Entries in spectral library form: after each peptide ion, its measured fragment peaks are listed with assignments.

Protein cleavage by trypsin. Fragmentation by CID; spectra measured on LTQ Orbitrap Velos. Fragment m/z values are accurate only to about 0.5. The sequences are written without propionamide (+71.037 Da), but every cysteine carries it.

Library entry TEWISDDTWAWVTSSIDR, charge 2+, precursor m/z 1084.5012
577.34 24 y5
678.41 66 y6
777.55 56 y7
790.07 25
804.43 17
878.43 21
894.66 17
910.23 20
917.55 17
938.21 17
939.69 18
942.66 25
947.62 23
961.35 33
963.45 68 y8
964.50 30 y8 iso1
969.74 53 y16 2+
971.51 19
975.48 37
1002.75 21
1004.43 20
1008.08 25
1013.12 24
1017.72 21
1018.75 25
1021.42 17
1022.57 19
1034.60 90 y9
1035.67 26 y9 iso1
1040.60 18
1048.78 28
1049.50 17
1051.06 27
1053.20 20
1054.51 21
1055.38 19
1056.97 28
1057.96 35
1062.77 55
1066.62 100
1067.44 78
1068.65 30
1070.47 17
1071.85 29
1072.90 27
1116.64 18
1120.89 19
1125.26 16
1132.00 23
1142.61 18
1152.72 22
1156.40 19
1157.55 17
1159.73 20
1166.04 43
1177.99 19
1185.03 17
1187.56 22 b10-H2O
1203.73 29
1205.59 39 b10
1207.87 18
1215.04 21
1220.82 31 y10
1229.82 17
1232.05 23
1237.01 18
1241.40 72
1245.28 21
1251.64 18
1265.06 46
1281.00 18
1283.40 23
1285.99 19
1291.75 19
1299.00 25
1300.04 36
1301.49 18
1322.88 23
1327.80 28
1346.86 19
1353.71 22
1373.68 22 b11-H2O
1389.84 23
1391.52 32 b11
1397.74 19
1410.38 18
1421.16 18
1427.27 19
1447.39 26
1464.04 17
1472.52 20
1490.62 22 b12
1513.72 18
1551.75 33 y13
1569.61 18
1593.90 23
1638.14 23
1638.94 30 y14
1639.91 39
1752.78 21
Certainty: confident, 99%

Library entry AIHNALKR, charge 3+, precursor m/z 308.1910
110.09 2
157.13 15 a2 or y1-H2O
173.15 1
175.13 2
185.12 4 b2
246.90 11 y6 3+
258.39 1
265.06 2
265.99 3
266.95 1
282.40 3
284.60 7
287.98 6
290.21 2
291.05 2
296.41 19
298.98 2
301.23 3 y5 2+
301.93 4
339.88 3
361.06 3
369.87 100 y6 2+
370.67 1
403.94 1
410.96 2
416.37 3 y3
426.43 6 y7 2+
478.33 2
Certainty: confident, 99%

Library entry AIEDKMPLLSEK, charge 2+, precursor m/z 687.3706
258.09 5 y2-H2O
314.16 5 b3
337.25 7
355.13 6
363.16 29 y3
364.16 5 y3 iso1
373.19 7
409.24 5
429.23 15 b4
430.10 6 b4 iso1
432.13 5
454.35 7
458.33 10 y4-H2O
468.35 5
472.27 6
473.29 13 y8 2+
476.36 19 y4
477.31 5 y4 iso1
478.39 6
486.25 10
487.33 5
504.25 7
506.35 8
512.24 5
522.02 11
531.00 30 y9 2+
538.43 10
539.30 8
540.25 12 b5-NH3
541.30 6 b5-NH3 iso1
543.73 5
557.30 13 b5
558.36 8
567.41 8
571.54 6
572.55 5
573.72 6
577.50 11
580.95 7
585.52 8
586.45 96
587.35 5
588.30 6
594.39 5
595.48 55 y10 2+
608.09 6
628.27 5
651.76 14
652.46 15
654.53 6
656.67 12
657.69 5
658.36 5
660.46 6
661.31 6
662.36 6
664.39 10
668.21 21
669.17 37
670.23 58 b6-H2O
671.38 9
672.54 9
675.09 7
678.08 50 prec-H2O 2+
678.87 25
702.46 21
789.46 32
790.44 8
799.51 9 y7-H2O
801.56 5
807.31 6
810.41 6
817.42 100 y7
818.49 34 y7 iso1
827.37 5
834.26 13
840.65 10
898.57 6 b8
902.52 22
903.51 6
925.08 7
935.62 10
945.65 39 y8
946.61 16 y8 iso1
959.63 5
972.65 6
1011.67 23 b9
1012.70 9 b9 iso1
1060.54 38 y9
1061.64 19 y9 iso1
1075.58 9
1098.50 11 b10
1160.57 6
1161.63 5
1171.69 6 y10-H2O
1172.71 5
1189.66 37 y10
1190.58 19 y10 iso1
1227.64 8 b11
1228.68 8 b11 iso1
Certainty: confident, 99%

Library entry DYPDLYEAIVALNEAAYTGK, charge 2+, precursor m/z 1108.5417
468.33 10 y4
539.34 8 y5
604.26 3 b5
610.37 6 y6
689.42 3
721.50 3 y7-H2O
739.42 11 y7
740.54 3 y7 iso1
758.40 4
767.31 9 b6
802.51 6
835.36 4 y8-H2O
853.42 57 y8
854.46 19 y8 iso1
896.52 8 b7
897.51 3 b7 iso1
899.63 3
901.51 8
902.59 3
939.43 3 a8
949.62 7
951.70 6
960.91 6
965.56 6
966.59 54 y9
967.49 32
968.54 7
969.70 29 y18 2+
970.39 3
972.64 3
988.44 3
998.64 3
1016.37 5
1019.59 5 y10-H2O
1020.55 5 y10-NH3
1037.56 100 y10
1038.61 42 y10 iso1
1039.73 3
1051.49 6
1062.58 6 b9-H2O
1064.52 3
1065.47 3
1078.31 3
1080.55 51 b9
1081.53 22 b9 iso1
1082.43 3
1085.79 3
1088.64 4
1090.88 7
1091.68 3
1135.76 3
1136.67 69 y11
1137.66 31 y11 iso1
1138.49 4
1151.73 3
1158.11 4
1161.66 9 b10-H2O
1162.66 5 b10-H2O iso1
1179.58 51 b10
1180.61 23 b10 iso1
1181.60 3
1187.03 3
1231.78 3 y12-H2O
1232.76 3
1233.67 3
1240.82 3
1249.65 22 y12
1250.69 38 b11
1251.68 15 b11 iso1
1252.89 4
1264.45 3
1276.56 3
1310.95 3
1320.84 19 y13
1321.86 8 y13 iso1
1334.09 4
1345.73 5 b12-H2O
1363.66 41 b12
1364.75 19 b12 iso1
1438.94 3
1449.81 14 y14
1450.80 12 y14 iso1
1477.62 5
1478.76 3
1589.50 4
1606.89 4 b14
1607.79 3 b14 iso1
1613.01 12 y15
1613.87 8 y15 iso1
1633.99 3
1660.83 3 b15-NH3
1678.01 10 b15
1678.96 8 b15 iso1
1732.36 3
1748.86 13 b16
1750.02 10 b16 iso1
1894.82 3
1911.95 18 b17
1912.93 12 b17 iso1
1913.95 3
Certainty: confident, 99%